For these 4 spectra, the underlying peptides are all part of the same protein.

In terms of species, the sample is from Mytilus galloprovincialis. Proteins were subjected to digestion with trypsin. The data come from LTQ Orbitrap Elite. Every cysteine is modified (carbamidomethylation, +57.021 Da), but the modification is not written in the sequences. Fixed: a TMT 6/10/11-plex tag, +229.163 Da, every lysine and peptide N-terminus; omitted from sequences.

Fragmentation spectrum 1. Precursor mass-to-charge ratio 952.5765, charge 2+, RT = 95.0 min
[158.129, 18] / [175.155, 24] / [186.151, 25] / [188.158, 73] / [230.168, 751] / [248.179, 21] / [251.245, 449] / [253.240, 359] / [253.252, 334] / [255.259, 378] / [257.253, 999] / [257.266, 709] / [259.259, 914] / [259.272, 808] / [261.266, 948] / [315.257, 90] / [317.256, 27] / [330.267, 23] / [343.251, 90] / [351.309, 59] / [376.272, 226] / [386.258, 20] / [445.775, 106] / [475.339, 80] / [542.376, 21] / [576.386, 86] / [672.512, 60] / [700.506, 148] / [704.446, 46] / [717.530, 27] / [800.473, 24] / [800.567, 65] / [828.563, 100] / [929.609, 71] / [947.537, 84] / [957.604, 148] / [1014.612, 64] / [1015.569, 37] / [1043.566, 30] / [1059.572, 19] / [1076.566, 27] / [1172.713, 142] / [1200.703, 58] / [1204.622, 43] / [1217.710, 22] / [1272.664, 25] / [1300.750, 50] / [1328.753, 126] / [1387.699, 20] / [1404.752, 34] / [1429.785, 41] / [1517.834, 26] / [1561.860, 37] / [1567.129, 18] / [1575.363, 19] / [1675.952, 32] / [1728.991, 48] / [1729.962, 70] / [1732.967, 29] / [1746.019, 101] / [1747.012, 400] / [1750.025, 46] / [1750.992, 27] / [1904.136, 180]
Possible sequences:
* IKQEGWQTVK 99%
Annotated peaks: 230.168 -> intact tag; 315.257 -> a1+; 343.251 -> b1+; 376.272 -> y1+; 475.339 -> y2+; 576.386 -> y3+; 672.512 -> a2+; 700.506 -> b2+; 704.446 -> y4+; 800.567 -> a3+; 828.563 -> b3+; 929.609 -> a4+; 947.537 -> y6+; 957.604 -> b4+; 1172.713 -> a6+; 1200.703 -> b6+; 1328.753 -> b7+; 1904.136 -> prec+

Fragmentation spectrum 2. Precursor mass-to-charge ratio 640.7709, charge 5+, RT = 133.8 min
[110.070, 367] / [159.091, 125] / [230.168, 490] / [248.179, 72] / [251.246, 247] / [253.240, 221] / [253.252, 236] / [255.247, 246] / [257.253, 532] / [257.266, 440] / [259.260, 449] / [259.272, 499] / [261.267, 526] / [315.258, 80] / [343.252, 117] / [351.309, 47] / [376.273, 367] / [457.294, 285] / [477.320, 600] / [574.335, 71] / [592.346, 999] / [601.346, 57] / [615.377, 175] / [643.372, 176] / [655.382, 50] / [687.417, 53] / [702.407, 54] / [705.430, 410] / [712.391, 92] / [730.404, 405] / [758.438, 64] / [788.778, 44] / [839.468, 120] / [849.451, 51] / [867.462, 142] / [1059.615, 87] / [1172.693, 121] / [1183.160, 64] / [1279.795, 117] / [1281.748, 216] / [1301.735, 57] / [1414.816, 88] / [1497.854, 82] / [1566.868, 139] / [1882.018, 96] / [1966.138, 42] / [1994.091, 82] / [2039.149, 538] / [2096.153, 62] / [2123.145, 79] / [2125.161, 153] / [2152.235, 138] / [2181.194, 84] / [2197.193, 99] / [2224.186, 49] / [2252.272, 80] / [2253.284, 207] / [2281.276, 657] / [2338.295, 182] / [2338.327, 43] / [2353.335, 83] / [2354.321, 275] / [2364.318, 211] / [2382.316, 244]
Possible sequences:
* INWSHLNKDKDLETIIDTK 99%
Annotated peaks: 110.070 -> imm(H); 159.091 -> imm(W); 230.168 -> intact tag; 315.258 -> a1+; 343.252 -> b1+; 376.273 -> y1+; 457.294 -> b2+; 477.320 -> y2+; 574.335 -> y3-H2O+; 592.346 -> y3+; 615.377 -> a3+; 643.372 -> b3+; 687.417 -> y4-H2O+; 702.407 -> a4+; 705.430 -> y4+; 712.391 -> b4-H2O+; 730.404 -> b4+; 839.468 -> a5+; 849.451 -> b5-H2O+; 867.462 -> b5+; 1183.160 -> b14-NH3++; 1566.868 -> b9+; 2039.149 -> b11+; 2152.235 -> b12+; 2253.284 -> a13+; 2281.276 -> b13+; 2354.321 -> a14+; 2364.318 -> b14-H2O+; 2382.316 -> b14+

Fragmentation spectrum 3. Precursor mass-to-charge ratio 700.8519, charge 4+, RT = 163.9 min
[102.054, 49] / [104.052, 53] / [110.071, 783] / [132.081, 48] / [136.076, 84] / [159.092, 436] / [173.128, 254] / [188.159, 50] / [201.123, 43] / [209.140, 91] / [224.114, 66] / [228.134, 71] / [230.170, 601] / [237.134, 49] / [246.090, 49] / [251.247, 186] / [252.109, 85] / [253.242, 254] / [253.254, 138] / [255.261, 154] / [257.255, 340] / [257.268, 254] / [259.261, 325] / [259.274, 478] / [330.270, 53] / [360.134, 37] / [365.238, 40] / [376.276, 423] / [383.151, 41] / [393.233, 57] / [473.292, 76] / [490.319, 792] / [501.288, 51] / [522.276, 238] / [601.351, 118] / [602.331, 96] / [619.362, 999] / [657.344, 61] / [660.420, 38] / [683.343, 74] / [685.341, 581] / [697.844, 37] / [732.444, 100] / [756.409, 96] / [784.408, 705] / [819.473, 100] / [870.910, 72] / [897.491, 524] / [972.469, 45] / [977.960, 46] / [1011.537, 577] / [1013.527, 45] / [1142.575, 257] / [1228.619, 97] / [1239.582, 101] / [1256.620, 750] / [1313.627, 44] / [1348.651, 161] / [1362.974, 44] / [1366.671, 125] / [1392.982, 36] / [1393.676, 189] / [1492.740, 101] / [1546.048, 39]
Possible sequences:
* YEYVLNMNHVMDGWSIENK 99%
Annotated peaks: 102.054 -> imm(E); 104.052 -> imm(M); 110.071 -> imm(H); 136.076 -> imm(Y); 159.092 -> imm(W); 173.128 -> int. SI-CO; 201.123 -> int. SI; 209.140 -> int. HV-CO; 224.114 -> int. NH-CO; 228.134 -> int. LN; 230.170 -> intact tag; 237.134 -> int. HV; 246.090 -> int. NM; 252.109 -> int. NH; 360.134 -> int. NMN; 365.238 -> a1+; 376.276 -> y1+; 383.151 -> int. MNH; 393.233 -> b1+; 473.292 -> y2-NH3+; 490.319 -> y2+; 522.276 -> b2+; 601.351 -> y3-H2O+; 602.331 -> y3-NH3+; 619.362 -> y3+; 657.344 -> a3+; 685.341 -> b3+; 732.444 -> y4+; 756.409 -> a4+; 784.408 -> b4+; 819.473 -> y5+; 897.491 -> b5+; 1011.537 -> b6+; 1142.575 -> b7+; 1228.619 -> a8+; 1239.582 -> b8-NH3+; 1256.620 -> b8+; 1393.676 -> b9+; 1492.740 -> b10+

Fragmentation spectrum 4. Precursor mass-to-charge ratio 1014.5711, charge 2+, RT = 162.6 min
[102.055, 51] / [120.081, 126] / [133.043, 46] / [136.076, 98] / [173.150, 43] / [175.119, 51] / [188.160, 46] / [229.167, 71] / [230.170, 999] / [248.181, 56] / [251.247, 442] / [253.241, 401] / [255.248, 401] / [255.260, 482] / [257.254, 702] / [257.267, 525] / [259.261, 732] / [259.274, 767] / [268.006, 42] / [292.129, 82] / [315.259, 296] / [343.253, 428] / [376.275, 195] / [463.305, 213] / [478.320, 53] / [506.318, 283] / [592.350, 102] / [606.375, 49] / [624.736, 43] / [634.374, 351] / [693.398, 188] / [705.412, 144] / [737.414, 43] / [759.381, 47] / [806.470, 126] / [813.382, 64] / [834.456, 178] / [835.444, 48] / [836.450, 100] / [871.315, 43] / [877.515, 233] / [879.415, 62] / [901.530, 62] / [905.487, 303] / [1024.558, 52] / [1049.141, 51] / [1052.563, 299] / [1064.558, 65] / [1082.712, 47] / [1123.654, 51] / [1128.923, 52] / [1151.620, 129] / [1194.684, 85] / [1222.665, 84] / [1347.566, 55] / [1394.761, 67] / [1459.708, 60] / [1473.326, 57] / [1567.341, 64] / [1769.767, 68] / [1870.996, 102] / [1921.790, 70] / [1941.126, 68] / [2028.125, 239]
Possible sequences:
* LYQAEAFVAITESK 99%
Annotated peaks: 102.055 -> imm(E); 120.081 -> imm(F); 136.076 -> imm(Y); 230.170 -> intact tag; 315.259 -> a1+; 343.253 -> b1+; 376.275 -> y1+; 463.305 -> y2+; 478.320 -> a2+; 506.318 -> b2+; 592.350 -> y3+; 606.375 -> a3+; 634.374 -> b3+; 693.398 -> y4+; 705.412 -> b4+; 806.470 -> y5+; 834.456 -> b5+; 877.515 -> y6+; 905.487 -> b6+; 1024.558 -> a7+; 1052.563 -> b7+; 1123.654 -> y8+; 1151.620 -> b8+; 1194.684 -> y9+; 1222.665 -> b9+; 1394.761 -> y11+; 2028.125 -> prec+

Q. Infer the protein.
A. Vitellogenin domain-containing protein (MGAL_10B068583, A0A8B6DJL7).